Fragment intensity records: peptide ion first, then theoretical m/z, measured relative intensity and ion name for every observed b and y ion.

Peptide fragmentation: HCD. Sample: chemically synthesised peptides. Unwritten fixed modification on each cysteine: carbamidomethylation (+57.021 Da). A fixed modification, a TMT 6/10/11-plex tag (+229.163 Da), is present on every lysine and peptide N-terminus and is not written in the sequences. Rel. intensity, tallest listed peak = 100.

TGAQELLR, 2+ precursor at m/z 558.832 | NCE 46
mz 175.119; abundance 100; ann y(1)
mz 288.203; abundance 11; ann y(2)
mz 331.218; abundance 13; ann b(1)
mz 388.239; abundance 17; ann b(2)
mz 401.287; abundance 23; ann y(3)
mz 459.276; abundance 54; ann b(3)
mz 530.330; abundance 5; ann y(4)
mz 587.335; abundance 67; ann b(4)
mz 658.388; abundance 4; ann y(5)
mz 716.378; abundance 82; ann b(5)
mz 729.425; abundance 5; ann y(6)
mz 786.447; abundance 15; ann y(7)
mz 829.462; abundance 12; ann b(6)

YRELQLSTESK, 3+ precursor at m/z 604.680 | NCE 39
mz 232.158; abundance 3; ann y(2) 2+
mz 275.171; abundance 15; ann b(2) 2+
mz 339.692; abundance 22; ann b(3) 2+
mz 376.276; abundance 39; ann y(1)
mz 393.234; abundance 5; ann b(1)
mz 396.234; abundance 11; ann b(4) 2+
mz 447.261; abundance 4; ann y(6) 2+
mz 460.264; abundance 75; ann b(5) 2+
mz 463.308; abundance 100; ann y(2)
mz 516.806; abundance 26; ann b(6) 2+
mz 549.335; abundance 4; ann b(2)
mz 560.322; abundance 32; ann b(7) 2+
mz 592.350; abundance 54; ann y(3)
mz 610.845; abundance 16; ann b(8) 2+
mz 675.367; abundance 29; ann b(9) 2+
mz 678.377; abundance 5; ann b(3)
mz 693.398; abundance 49; ann y(4)
mz 710.404; abundance 4; ann y(10) 2+
mz 718.883; abundance 7; ann b(10) 2+
mz 780.430; abundance 65; ann y(5)
mz 791.461; abundance 12; ann b(4)
mz 893.514; abundance 20; ann y(6)
mz 919.520; abundance 14; ann b(5)
mz 1021.573; abundance 3; ann y(7)
mz 1032.604; abundance 6; ann b(6)
mz 1119.636; abundance 6; ann b(7)
mz 1134.657; abundance 3; ann y(8)
mz 1349.726; abundance 4; ann b(9)

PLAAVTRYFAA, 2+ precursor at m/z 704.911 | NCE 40
mz 161.092; abundance 15; ann y(2)
mz 327.223; abundance 10; ann b(1)
mz 440.307; abundance 62; ann b(2)
mz 469.803; abundance 43; ann b(7) 2+
mz 511.344; abundance 71; ann b(3)
mz 551.335; abundance 14; ann b(8) 2+
mz 582.381; abundance 100; ann b(4)
mz 624.869; abundance 21; ann b(9) 2+
mz 627.325; abundance 14; ann y(5)
mz 660.387; abundance 10; ann b(10) 2+
mz 681.450; abundance 97; ann b(5)
mz 728.373; abundance 18; ann y(6)
mz 782.497; abundance 23; ann b(6)
mz 827.441; abundance 21; ann y(7)
mz 898.478; abundance 43; ann y(8)
mz 969.515; abundance 44; ann y(9)
mz 1082.599; abundance 30; ann y(10)